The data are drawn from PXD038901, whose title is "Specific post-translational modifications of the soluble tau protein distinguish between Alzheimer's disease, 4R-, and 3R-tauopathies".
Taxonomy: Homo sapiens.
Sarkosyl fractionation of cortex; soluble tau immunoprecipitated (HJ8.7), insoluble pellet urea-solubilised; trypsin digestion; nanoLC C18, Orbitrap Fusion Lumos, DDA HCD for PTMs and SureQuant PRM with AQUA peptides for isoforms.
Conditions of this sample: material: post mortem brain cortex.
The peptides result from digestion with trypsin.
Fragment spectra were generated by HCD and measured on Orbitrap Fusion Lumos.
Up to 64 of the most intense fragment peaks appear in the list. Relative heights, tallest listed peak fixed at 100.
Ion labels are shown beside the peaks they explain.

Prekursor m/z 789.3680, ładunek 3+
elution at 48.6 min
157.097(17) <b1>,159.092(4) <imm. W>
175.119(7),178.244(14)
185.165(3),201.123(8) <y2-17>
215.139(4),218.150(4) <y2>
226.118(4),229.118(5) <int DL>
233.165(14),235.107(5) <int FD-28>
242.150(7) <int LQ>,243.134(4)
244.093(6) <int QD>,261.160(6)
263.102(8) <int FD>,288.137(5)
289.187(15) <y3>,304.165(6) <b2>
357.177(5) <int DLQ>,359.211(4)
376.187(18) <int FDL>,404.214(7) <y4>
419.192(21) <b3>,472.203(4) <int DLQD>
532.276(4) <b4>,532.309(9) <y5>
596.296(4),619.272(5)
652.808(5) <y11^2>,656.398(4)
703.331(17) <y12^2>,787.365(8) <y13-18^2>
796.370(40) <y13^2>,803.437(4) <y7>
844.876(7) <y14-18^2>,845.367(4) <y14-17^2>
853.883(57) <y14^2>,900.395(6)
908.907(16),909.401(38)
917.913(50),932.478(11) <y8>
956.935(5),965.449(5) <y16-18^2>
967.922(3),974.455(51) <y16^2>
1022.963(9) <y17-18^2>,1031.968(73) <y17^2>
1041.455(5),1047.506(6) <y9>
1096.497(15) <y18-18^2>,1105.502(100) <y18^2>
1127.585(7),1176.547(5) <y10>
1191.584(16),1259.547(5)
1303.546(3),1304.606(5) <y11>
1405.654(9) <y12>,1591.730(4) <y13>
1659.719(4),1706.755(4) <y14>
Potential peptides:
* [+43.0058]-IFDLQDWTQEDERDKDAAK (moderate, 80%)
Neutral mass: 2365.082 Da